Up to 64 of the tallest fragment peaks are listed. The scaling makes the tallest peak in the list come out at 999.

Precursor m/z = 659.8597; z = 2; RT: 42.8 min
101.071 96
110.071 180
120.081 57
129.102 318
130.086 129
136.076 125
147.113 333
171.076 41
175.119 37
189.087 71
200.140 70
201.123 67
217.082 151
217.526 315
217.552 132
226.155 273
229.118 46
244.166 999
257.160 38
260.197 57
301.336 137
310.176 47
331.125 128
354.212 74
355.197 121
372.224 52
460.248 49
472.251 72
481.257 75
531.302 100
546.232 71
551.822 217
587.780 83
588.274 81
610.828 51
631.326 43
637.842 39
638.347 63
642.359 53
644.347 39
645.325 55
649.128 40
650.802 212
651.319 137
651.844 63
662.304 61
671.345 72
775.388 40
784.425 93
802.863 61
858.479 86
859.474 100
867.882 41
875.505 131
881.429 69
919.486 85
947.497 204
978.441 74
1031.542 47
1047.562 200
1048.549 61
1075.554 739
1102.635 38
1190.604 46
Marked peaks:
147.113 → y1 +K
244.166 → y2 +P
372.224 → y3 +Q
875.505 → y7
1102.635 → y9 +NI
551.822 → y9++
217.082 → b2 +TD
331.125 → b3 +N
671.345 → b6 +IAR
784.425 → b7 +I
947.497 → b8 +Y
1075.554 → b9 +Q
129.102 → y1-H2O
130.086 → y1-NH3
226.155 → y2-H2O
354.212 → y3-H2O
355.197 → y3-NH3
858.479 → y7-NH3
189.087 → a2
1047.562 → a9
101.071 → imm(Q)
136.076 → imm(Y)
Rank 1: TDNIARIYQPK [99%]
Error: +0.6 ppm; Cleavages seen: 8 of 10; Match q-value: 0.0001; Species: Mus musculus; Observed mass: 1317.705 Da

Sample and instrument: Species: Mus musculus. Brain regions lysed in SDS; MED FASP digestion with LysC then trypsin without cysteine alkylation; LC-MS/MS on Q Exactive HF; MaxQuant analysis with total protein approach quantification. Conditions of this sample: strain: C57BL/10J; extract: SDS lysate, MED FASP LysC and trypsin digest. Proteins were cut into peptides with trypsin. Fragmentation by HCD; spectra measured on Q Exactive HF.